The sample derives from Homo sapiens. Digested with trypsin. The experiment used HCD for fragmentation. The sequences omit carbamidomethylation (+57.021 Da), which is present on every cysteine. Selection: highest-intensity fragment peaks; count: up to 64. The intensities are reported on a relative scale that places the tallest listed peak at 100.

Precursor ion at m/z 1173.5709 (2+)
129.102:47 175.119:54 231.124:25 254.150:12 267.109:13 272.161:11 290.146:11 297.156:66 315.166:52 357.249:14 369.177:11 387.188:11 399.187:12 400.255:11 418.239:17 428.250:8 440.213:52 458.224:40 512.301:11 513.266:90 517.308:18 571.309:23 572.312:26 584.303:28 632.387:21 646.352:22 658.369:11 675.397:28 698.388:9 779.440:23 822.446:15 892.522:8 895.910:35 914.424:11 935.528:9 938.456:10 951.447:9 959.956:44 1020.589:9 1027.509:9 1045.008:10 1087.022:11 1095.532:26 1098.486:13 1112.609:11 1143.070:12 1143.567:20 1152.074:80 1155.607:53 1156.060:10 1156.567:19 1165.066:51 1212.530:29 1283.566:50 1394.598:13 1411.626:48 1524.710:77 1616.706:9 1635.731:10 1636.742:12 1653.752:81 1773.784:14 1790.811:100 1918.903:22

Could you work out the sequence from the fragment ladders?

A precursor at m/z 1173.5709 with charge 2+ means a neutral mass of 2345.127 Da.

The y ions, taken from the C-terminus, build up from water plus a proton (19.018):
y1 175.119: +156.101 = R
y2 290.146: +115.027 = D
y3 418.239: +128.093 = K
y4 517.308: +99.069 = V
y5 646.352: +129.044 = E
y7 938.456: +292.104 = a gap (could be E + Y, in either order)
y8 1098.486: +160.030 = C(+57.02)
y9 1212.530: +114.044 = N
y10 1283.566: +71.036 = A
y11 1411.626: +128.060 = Q
y12 1524.710: +113.084 = L/I
y13 1653.752: +129.042 = E
y14 1790.811: +137.059 = H
y15 1918.903: +128.092 = K
From the final y ion to the whole peptide (MH+): 427.23 = residues not identified by this step

In the b series, reading runs from the N-terminus and begins at a proton (1.007):
b? 315.166: +314.159 = a gap (could be K + W, in either order)
b? 428.250: +113.084 = L/I
b? 822.446: +394.196 = residues not identified by this step
b? 935.528: +113.082 = L/I

These singly charged ions give only part of the sequence: (314.159 Da)LKHELQANC(292.104 Da)EVKDR. Leu and Ile weigh the same, so both are written L.

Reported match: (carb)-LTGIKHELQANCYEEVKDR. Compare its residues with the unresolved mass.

The gap of 314.159 is (carb)-LTG, calculated 314.159.
The gap of 292.104 is YE, calculated 292.106.
Whole peptide: calculated 2345.143 Da, measured 2345.127.

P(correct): 99%
Identified fragments:
m/z 129.102: a1
m/z 175.119: y1
m/z 254.150: TGI-H2O internal
m/z 267.109: HE internal
m/z 272.161: TGI internal
m/z 290.146: y2
m/z 297.156: b3-H2O
m/z 315.166: b3
m/z 400.255: a4
m/z 418.239: y3
m/z 428.250: b4
m/z 517.308: y4
m/z 646.352: y5
m/z 675.397: b6-H2O
m/z 822.446: b7
m/z 895.910: y14^2
m/z 935.528: b8
m/z 938.456: y7
m/z 951.447: y15-NH3^2
m/z 959.956: y15^2
m/z 1045.008: y17^2
m/z 1087.022: y18-NH3^2
m/z 1095.532: y18^2
m/z 1098.486: y8
m/z 1165.066: prec-NH3^2
m/z 1212.530: y9
m/z 1283.566: y10
m/z 1394.598: y11-NH3
m/z 1411.626: y11
m/z 1524.710: y12
m/z 1635.731: y13-H2O
m/z 1636.742: y13-H2O isotope
m/z 1653.752: y13
m/z 1773.784: y14-NH3
m/z 1790.811: y14
m/z 1918.903: y15